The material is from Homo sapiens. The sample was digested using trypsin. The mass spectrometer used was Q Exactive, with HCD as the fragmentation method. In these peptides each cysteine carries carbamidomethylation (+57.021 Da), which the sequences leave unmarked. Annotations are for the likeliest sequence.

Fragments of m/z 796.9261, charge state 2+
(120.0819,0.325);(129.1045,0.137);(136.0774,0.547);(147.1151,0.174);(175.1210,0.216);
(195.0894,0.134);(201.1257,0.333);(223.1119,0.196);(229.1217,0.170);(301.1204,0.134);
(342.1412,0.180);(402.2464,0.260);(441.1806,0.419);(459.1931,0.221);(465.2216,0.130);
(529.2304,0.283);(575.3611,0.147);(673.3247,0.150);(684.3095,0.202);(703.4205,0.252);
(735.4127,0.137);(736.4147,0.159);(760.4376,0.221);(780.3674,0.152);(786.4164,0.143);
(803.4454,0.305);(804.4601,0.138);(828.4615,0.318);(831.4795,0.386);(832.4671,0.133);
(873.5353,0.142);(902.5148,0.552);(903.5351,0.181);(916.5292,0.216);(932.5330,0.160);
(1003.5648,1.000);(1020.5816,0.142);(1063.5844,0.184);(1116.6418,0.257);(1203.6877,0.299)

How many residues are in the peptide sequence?
14 amino acid residues.

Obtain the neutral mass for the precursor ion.
That works out to 1591.838 Da: (m/z − 1.00728) × 2.

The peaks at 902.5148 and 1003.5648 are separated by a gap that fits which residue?
The spacing comes out at 101.0500. That corresponds to threonine (T), residue mass 101.0477.

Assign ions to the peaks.
136.08 [Imm-Y], 175.12 [y1], 201.13 [int. SL], 459.19 [b4-H2O], 575.36 [y5], 673.32 [b6-H2O], 703.42 [y6], 831.48 [y7], 902.51 [y8], 1003.56 [y9], 1116.64 [y10], 1203.69 [y11]

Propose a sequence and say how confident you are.
EPYSLTAQQSSLIR 99%

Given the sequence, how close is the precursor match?
The m/z calculates to 796.9176, so the error is +10.7 ppm.

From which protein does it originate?
E3 ubiquitin-protein ligase UHRF1 (UHRF1, Q96T88), residues 672 to 685.

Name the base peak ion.
m/z 1003.5648 is labelled y9, which refers to the last 9 residues (TAQQSSLIR), charge 1+.

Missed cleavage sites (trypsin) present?
None present.